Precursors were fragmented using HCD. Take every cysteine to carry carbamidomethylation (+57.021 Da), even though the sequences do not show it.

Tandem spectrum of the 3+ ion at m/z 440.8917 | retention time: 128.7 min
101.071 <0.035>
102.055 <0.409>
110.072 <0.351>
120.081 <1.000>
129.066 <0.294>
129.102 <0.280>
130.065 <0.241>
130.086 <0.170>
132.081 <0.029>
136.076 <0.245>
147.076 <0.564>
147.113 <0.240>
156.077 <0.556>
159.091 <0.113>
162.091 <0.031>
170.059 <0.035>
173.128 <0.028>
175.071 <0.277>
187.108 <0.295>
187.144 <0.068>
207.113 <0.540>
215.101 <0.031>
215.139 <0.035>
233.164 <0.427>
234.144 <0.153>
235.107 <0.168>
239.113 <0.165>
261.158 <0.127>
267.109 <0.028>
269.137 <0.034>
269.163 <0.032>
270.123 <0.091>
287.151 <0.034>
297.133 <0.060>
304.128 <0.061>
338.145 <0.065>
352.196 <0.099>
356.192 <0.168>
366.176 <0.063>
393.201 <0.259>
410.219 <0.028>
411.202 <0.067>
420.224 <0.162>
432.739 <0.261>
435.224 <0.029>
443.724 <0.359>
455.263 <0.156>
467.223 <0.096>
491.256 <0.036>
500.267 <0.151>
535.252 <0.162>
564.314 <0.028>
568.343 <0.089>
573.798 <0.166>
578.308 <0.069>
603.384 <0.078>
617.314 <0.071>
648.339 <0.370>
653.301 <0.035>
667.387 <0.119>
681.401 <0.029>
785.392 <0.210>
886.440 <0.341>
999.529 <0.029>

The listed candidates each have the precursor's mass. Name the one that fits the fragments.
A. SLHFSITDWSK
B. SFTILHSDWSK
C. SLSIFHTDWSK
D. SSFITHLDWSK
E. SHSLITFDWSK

D, SSFITHLDWSK. Matched b and y ion counts: 5 for A, 6 for B, 5 for C, 15 for D and 5 for E.

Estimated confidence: very strong, 99%
Ions assigned: imm(F) at 120.081; a(2) at 147.076; internal-SF-CO at 207.113; internal-FI-CO at 233.164; y(5) at 648.339; y(7)++ at 443.724; imm(H) at 110.072; y(7) at 886.440; y(1)-H2O at 129.102; b(2) at 175.071; y(6)++ at 393.201; y(1) at 147.113; y(6) at 785.392; y(1)-NH3 at 130.086; internal-SF at 235.107; y(9)++ at 573.798; internal-TH at 239.113; y(4) at 535.252; y(3) at 420.224; y(2) at 234.144; y(8)++ at 500.267; internal-FI at 261.158; imm(W) at 159.091; internal-ITH at 352.196; internal-THLD at 467.223; y(10)++ at 617.314; internal-IT-CO at 187.144; internal-HLD at 366.176; b(3)-H2O at 304.128; y(8)-H2O++ at 491.256; internal-IT at 215.139; b(4) at 435.224; y(8) at 999.529